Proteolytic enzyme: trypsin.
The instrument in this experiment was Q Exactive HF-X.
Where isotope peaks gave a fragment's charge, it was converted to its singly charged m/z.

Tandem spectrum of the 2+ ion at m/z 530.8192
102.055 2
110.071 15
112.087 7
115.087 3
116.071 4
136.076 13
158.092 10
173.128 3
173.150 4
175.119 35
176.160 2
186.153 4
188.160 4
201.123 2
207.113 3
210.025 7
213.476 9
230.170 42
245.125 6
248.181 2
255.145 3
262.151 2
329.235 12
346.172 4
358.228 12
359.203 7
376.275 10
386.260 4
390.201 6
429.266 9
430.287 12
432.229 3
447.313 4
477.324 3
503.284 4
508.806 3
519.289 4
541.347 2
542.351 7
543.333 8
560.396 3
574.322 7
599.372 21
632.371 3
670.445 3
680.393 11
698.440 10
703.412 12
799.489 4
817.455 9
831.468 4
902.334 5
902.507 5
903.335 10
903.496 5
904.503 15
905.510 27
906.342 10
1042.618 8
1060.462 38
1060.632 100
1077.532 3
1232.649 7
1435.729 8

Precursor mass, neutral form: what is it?
The m/z less the proton mass (1.00728), all multiplied by 2, is 1059.624 Da.

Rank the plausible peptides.
(tmt)-QALGVTSR
ID confidence: near certain
Other candidates: none

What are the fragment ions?
175.119 [y1 +R]; 262.151 [y2 +S]; 519.289 [y5 +GVT]; 632.371 [y6 +L]; 703.412 [y7 +A]; 358.228 [b1 +(tmt)-Q]; 429.266 [b2 +A]; 542.351 [b3 +L]; 599.372 [b4 +G]; 698.440 [b5 +V]; 799.489 [b6 +T]; 158.092 [y1-17]; 245.125 [y2-17]; 346.172 [y3-17]; 670.445 [a5]; 1060.632 [prec]; 112.087 [immonium R-17]; 230.170 [cleaved tag]